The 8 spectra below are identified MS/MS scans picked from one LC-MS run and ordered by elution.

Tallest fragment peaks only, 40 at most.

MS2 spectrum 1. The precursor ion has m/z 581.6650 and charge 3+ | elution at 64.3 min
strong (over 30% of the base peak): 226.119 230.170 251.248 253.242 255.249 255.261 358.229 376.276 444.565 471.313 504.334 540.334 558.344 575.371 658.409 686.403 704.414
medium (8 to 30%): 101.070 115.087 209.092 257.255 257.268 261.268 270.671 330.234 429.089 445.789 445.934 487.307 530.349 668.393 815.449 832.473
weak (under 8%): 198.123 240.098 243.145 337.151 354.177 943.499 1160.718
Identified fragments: 376.276 y(1) +K[+229.1629]; 504.334 y(2) +Q; 575.371 y(3) +A; 704.414 y(4) +E; 832.473 y(5) +Q; 358.229 b(1) +[+229.1629]-Q; 471.313 b(2) +L; 558.344 b(3) +S; 686.403 b(4) +Q; 487.307 y(2)-NH3; 815.449 y(5)-NH3; 943.499 y(6)-NH3; 540.334 b(3)-H2O; 668.393 b(4)-H2O; 330.234 a(1); 530.349 a(3); 658.409 a(4); 198.123 int(QP-CO); 226.119 int(QP); 354.177 int(QPQ); 101.070 imm(Q); 230.170 intact tag
Peptide candidates: {"[+229.1629]-QLSQPQQEAQK[+229.1629]": "almost certain"}
Explained intensity: 63%; Observed mass: 1741.973 Da

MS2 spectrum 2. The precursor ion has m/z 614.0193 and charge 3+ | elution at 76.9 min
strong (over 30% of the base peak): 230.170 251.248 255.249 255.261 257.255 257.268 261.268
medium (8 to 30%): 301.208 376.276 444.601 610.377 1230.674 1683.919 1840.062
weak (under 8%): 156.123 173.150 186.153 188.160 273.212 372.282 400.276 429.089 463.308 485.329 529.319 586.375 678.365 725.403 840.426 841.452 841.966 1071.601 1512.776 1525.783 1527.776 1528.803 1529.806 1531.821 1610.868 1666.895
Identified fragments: 376.276 y(1) +K[+229.1629]; 463.308 y(2) +S; 610.377 y(3) +F; 725.403 y(4) +D; 840.426 y(5) +D; 301.208 b(1) +[+229.1629]-A; 400.276 b(2) +V; 529.319 b(3) +E; 1230.674 b(7); 273.212 a(1); 372.282 a(2); 230.170 intact tag
Peptide candidates: {"[+229.1629]-AVENK[+229.1629]DDFSK[+229.1629]": "highly likely"}
Explained intensity: 20%; Protein's organism: Cyprinodon variegatus; Observed mass: 1839.036 Da

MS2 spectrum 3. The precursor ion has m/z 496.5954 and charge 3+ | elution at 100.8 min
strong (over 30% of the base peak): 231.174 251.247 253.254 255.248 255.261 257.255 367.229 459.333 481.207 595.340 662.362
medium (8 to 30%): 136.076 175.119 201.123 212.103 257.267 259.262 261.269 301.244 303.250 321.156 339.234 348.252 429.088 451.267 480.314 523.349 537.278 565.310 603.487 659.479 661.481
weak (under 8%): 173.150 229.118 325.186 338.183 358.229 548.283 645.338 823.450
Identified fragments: 175.119 y(1) +R; 537.278 y(4) +FSQ; 358.229 b(2) +[+229.1629]-GA; 136.076 imm(Y)
Peptide candidates: {"[+229.1629]-GAYSTELFSQR": "highly likely"}
Explained intensity: 6%; Protein's organism: Cyprinodon variegatus; Observed mass: 1486.764 Da

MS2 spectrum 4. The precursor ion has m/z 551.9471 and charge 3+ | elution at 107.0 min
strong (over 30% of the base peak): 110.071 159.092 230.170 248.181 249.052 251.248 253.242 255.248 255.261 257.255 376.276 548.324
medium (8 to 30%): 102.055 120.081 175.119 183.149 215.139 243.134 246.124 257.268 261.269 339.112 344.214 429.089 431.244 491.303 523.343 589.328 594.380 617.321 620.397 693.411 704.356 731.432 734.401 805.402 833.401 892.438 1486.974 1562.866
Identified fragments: 376.276 y(1) +K[+229.1629]; 491.303 y(2) +D; 548.324 y(3) +G; 734.401 y(4) +W; 344.214 b(1) +[+229.1629]-N; 431.244 b(2) +S; 617.321 b(3) +W; 704.356 b(4) +S; 833.401 b(5) +E; 589.328 a(3); 805.402 a(5); 102.055 imm(E); 159.092 imm(W); 230.170 intact tag
Peptide candidates: {"[+229.1629]-NSWSESWGDK[+229.1629]": "almost certain"}
Explained intensity: 36%; Protein's organism: Cyprinodon variegatus; Observed mass: 1652.819 Da

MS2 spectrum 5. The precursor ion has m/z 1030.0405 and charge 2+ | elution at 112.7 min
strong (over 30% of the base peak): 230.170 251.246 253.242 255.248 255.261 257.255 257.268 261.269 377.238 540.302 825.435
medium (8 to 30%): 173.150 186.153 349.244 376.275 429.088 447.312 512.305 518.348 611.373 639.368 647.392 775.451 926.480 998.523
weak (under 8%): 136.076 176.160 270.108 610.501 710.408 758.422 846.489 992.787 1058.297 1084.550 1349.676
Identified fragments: 376.275 y(1) +K[+229.1629]; 447.312 y(2) +A; 518.348 y(3) +A; 647.392 y(4) +E; 775.451 y(5) +Q; 846.489 y(6) +A; 1349.676 y(11); 377.238 b(1) +[+229.1629]-F; 540.302 b(2) +Y; 639.368 b(3) +V; 710.408 b(4) +A; 825.435 b(5) +D; 926.480 b(6) +T; 1084.550 b(8) +AS; 758.422 y(5)-NH3; 349.244 a(1); 512.305 a(2); 611.373 a(3); 136.076 imm(Y); 230.170 intact tag
Peptide candidates: {"[+229.1629]-FYVADTASEAQEAAK[+229.1629]": "almost certain"}
Explained intensity: 48%; Protein's organism: Cyprinodon variegatus; Observed mass: 2058.066 Da

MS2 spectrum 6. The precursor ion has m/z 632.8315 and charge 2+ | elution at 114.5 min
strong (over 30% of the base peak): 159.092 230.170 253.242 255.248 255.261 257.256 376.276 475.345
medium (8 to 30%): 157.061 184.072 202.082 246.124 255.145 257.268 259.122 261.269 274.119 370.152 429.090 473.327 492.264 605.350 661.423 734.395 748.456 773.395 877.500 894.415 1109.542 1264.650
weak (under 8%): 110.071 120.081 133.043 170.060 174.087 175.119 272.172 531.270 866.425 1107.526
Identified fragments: 175.119 y(1) +R; 272.172 y(2) +P; 531.270 y(4) +C[+57.0215]V; 773.395 y(6) +LE; 492.264 b(2) +[+229.1629]-FD; 605.350 b(3) +L; 734.395 b(4) +E; 894.415 b(5) +C[+57.0215]; 255.145 y(2)-NH3; 866.425 a(5); 1264.650 p; 120.081 imm(F); 133.043 imm(C(cam)); 230.170 intact tag
Peptide candidates: {"[+229.1629]-FDLEC[+57.0215]VPR": "highly likely"}
Explained intensity: 21%; Protein's organism: Cyprinodon variegatus; Observed mass: 1263.648 Da

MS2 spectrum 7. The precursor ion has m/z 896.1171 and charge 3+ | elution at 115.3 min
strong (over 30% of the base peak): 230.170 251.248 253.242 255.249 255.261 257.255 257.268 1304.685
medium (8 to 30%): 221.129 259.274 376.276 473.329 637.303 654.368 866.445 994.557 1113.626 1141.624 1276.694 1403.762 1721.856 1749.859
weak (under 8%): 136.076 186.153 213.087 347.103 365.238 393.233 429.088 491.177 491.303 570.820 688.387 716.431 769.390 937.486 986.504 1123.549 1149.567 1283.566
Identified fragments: 376.276 y(1) +K[+229.1629]; 491.303 y(2) +D; 654.368 y(3) +Y; 769.390 y(4) +D; 866.445 y(5) +P; 937.486 y(6) +A; 1123.549 y(8) +GE; 1283.566 y(9) +C[+57.0215]; 393.233 b(1) +[+229.1629]-Y; 637.303 b(3) +ED; 994.557 b(4) +K[+229.1629]; 1141.624 b(5) +F; 1304.685 b(6) +Y; 1403.762 b(7) +V; 1749.859 b(10) +C[+57.0215]GE; 365.238 a(1); 1276.694 a(6); 1721.856 a(10); 347.103 int(C[+57.0215]GE); 491.177 int(PDYD); 136.076 imm(Y); 230.170 intact tag
Peptide candidates: {"[+229.1629]-YEDK[+229.1629]FYVC[+57.0215]GEAPDYDK[+229.1629]": "almost certain"}
Explained intensity: 41%; Protein's organism: Cyprinodon variegatus; Observed mass: 2685.329 Da

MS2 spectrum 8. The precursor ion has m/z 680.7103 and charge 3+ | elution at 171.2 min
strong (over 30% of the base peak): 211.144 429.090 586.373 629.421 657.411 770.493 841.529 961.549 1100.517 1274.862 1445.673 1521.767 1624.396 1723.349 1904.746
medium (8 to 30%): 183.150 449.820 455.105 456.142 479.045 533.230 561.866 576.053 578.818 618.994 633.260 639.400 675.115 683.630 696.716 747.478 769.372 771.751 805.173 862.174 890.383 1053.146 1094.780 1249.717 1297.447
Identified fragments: 533.230 y(4); 890.383 y(7) +LED; 1100.517 y(9) +PL; 586.373 b(4); 657.411 b(5) +A; 770.493 b(6) +L; 841.529 b(7) +A; 639.400 b(5)-H2O
Peptide candidates: {"[+229.1629]-GIVSALAVPLLEDDENR": "highly likely"}
Explained intensity: 30%; Protein's organism: Cyprinodon variegatus; Observed mass: 2039.109 Da

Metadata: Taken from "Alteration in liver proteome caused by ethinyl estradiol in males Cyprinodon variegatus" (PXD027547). Organism of origin: Cyprinodon variegatus. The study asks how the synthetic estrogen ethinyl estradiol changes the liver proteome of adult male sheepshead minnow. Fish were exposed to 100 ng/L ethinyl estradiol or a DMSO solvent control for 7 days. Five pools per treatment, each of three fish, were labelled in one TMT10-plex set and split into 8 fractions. Experimental condition: run type: fraction series; material: liver; sex: male; TMT mix: 5 ethinyl estradiol 100 ng/L pools and 5 solvent control (DMSO) pools; time: 7 days exposure. The enzyme used for digestion was trypsin. Which instrument? LTQ Orbitrap Elite.